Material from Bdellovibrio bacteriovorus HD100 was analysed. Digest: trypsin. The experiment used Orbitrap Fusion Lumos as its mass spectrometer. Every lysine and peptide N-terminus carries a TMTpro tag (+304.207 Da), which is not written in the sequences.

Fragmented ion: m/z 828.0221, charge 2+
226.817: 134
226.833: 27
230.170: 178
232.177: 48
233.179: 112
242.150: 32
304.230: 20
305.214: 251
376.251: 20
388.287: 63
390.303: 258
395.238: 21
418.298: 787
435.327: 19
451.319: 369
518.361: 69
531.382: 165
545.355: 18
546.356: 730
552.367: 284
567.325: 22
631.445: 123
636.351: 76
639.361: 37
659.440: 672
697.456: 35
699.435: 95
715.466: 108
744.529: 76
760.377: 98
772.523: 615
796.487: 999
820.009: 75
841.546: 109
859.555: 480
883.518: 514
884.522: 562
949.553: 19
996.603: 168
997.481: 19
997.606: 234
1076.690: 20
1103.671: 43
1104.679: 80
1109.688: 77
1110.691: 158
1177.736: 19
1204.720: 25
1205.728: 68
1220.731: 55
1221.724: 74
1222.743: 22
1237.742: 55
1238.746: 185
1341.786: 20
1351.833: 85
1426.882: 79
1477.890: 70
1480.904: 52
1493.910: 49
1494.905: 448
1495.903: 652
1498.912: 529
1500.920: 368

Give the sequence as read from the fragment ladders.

Charge 2+ and m/z 828.0221 put the neutral mass of the precursor at 1654.030 Da.

y fragments, read from the C-terminus, starting with one water and one proton (19.018):
y1 451.319: +432.301 = K(+304.21)
y2 552.367: +101.048 = T
y3 699.435: +147.068 = F
y4 796.487: +97.052 = P
y5 883.518: +87.031 = S
y6 996.603: +113.085 = L/I
y7 1109.688: +113.085 = L/I
y8 1237.742: +128.054 = Q
Delta mass, final y ion to intact peptide (MH+): 417.29 = L/I with the terminal +304.21

b ions: N-terminus first, starting mass one proton (1.007):
b1 418.298: +417.291 = L/I with the terminal +304.21
b2 546.356: +128.058 = Q
b3 659.440: +113.084 = L/I
b4 772.523: +113.083 = L/I
b5 859.555: +87.032 = S
b7 1103.671: +244.116 = a gap that fits F + P, or L/I + M (order open)
b8 1204.720: +101.049 = T
Step from the last b ion to MH+ less water: 432.31 = K(+304.21)

Answer: the peptide is LQLLSPFTK, with calculated mass 1654.031 Da. Caveat: nothing in these steps tells L from I.

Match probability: 99%
Labelled peaks: int QL (242.150), tag ion (305.214), a1 (390.303), b1 (418.298), y1 (451.319), a2 (518.361), b2 (546.356), y2 (552.367), a3 (631.445), b3 (659.440), y3 (699.435), a4 (744.529), b4 (772.523), y4 (796.487), b5-H2O (841.546), b5 (859.555), y5 (883.518), y5 isotope (884.522), y6 (996.603), b7 (1103.671), y7 (1109.688), b8 (1204.720), y8 (1237.742)